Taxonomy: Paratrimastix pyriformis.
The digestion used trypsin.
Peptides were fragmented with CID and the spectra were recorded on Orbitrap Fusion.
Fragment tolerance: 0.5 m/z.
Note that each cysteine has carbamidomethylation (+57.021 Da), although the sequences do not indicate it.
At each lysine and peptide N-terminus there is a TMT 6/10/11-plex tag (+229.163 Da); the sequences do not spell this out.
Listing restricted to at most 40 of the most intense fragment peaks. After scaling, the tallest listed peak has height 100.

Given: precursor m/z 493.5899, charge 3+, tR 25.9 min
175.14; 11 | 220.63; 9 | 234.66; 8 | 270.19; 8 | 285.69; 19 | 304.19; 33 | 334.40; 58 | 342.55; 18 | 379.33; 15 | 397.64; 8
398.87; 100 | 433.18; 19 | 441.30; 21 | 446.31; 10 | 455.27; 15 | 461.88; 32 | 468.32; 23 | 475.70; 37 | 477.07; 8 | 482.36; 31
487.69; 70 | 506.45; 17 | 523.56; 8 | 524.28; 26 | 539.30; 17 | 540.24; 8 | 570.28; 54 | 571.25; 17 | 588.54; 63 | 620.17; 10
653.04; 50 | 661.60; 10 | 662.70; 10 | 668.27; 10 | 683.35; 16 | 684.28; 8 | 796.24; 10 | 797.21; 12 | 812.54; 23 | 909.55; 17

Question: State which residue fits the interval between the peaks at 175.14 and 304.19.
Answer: The distance between the peaks is 129.05, which fits the residue mass of glutamate (E), 129.04.

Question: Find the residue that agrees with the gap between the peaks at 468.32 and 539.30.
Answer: A gap of 70.98 fits alanine (A), residue mass 71.04.

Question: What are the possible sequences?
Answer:
1. THAQEIHEER, probability 0.99

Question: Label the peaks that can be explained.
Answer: 175.14 y1 +R | 304.19 y2 +E | 433.18 y3 +E | 570.28 y4 +H | 285.69 y4(2+) | 683.35 y5 +I | 342.55 y5(2+) | 812.54 y6 +E | 506.45 y8(2+) +AQ | 468.32 b2 +TH | 234.66 b2(2+) | 539.30 b3 +A | 270.19 b3(2+) | 334.40 b4(2+) +Q | 398.87 b5(2+) +E | 909.55 b6 +I | 455.27 b6(2+) | 524.28 b7(2+) +H | 588.54 b8(2+) +E | 653.04 b9(2+) +E | 461.88 y7-H2O(2+) | 446.31 b6-H2O(2+) | 487.69 parent-H2O(3+) | 540.24 b3+i | 571.25 y4+i | 684.28 y5+i

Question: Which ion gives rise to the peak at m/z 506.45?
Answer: m/z 506.45 = y8(2+); the last 8 residues (AQEIHEER), charge 2+.